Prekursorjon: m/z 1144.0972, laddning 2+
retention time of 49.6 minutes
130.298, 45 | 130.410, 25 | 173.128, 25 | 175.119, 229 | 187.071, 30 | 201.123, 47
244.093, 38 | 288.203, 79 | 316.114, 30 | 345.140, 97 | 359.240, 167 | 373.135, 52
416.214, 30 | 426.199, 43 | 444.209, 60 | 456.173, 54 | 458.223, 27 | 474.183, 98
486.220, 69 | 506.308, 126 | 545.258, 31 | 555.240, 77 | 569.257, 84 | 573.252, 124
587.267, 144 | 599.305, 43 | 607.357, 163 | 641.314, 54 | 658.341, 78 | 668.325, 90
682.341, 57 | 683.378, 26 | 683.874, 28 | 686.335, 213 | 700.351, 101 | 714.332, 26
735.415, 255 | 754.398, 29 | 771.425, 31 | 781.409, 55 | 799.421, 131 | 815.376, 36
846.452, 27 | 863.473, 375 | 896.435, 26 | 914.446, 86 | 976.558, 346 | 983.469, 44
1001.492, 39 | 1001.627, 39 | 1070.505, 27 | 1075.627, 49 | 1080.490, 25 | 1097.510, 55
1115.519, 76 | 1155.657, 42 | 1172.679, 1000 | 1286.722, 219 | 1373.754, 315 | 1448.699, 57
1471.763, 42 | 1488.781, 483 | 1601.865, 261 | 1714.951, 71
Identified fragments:
y1 +R 175.119
y2 +I 288.203
y3 +A 359.240
y4 +F 506.308
y5 +T 607.357
y6 +Q 735.415
y7 +Q 863.473
y8 +L 976.558
y9 +V 1075.627
y10 +P 1172.679
y11 +N 1286.722
y12 +S 1373.754
y13 +D 1488.781
y14 +L 1601.865
y15 +L 1714.951
b2 +VT 201.123
b5 +GGE 444.209
b6 +E 573.252
b7 +L 686.335
b8 +L 799.421
b9 +D 914.446
b11 +SN 1115.519
y7-17 846.452
y10-17 1155.657
y13-17 1471.763
b5-18 426.199
b6-18 555.240
b7-18 668.325
b8-18 781.409
b9-18 896.435
b10-18 983.469
b11-18 1097.510
a2 173.128
a5 416.214
a6 545.258
a7 658.341
a8 771.425
int(GE) 187.071
int(GGE) 244.093
int(GEE) 316.114
int(TGGE) 345.140
int(GGEE) 373.135
Leading candidate: VTGGEELLDSNPVLQQTFAIR
Chance of being right: 99%
Mods: none
Formula: C100H163N27O34
Monoisotopic mass: 2286.1856 Da
Mass error: -2.5 ppm
Intensity explained: 84%
Source protein: Phosphoenolpyruvate carboxylase (ppc, D6B2N8)
Taxon: Streptomyces albidoflavus
Precursor neutral mass: 2286.180 Da
Order not shown by the fragments: V1-T2, G3-E5

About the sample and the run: The protease here was trypsin. Instrument used: Orbitrap Exploris 480. Fragmentation used: HCD.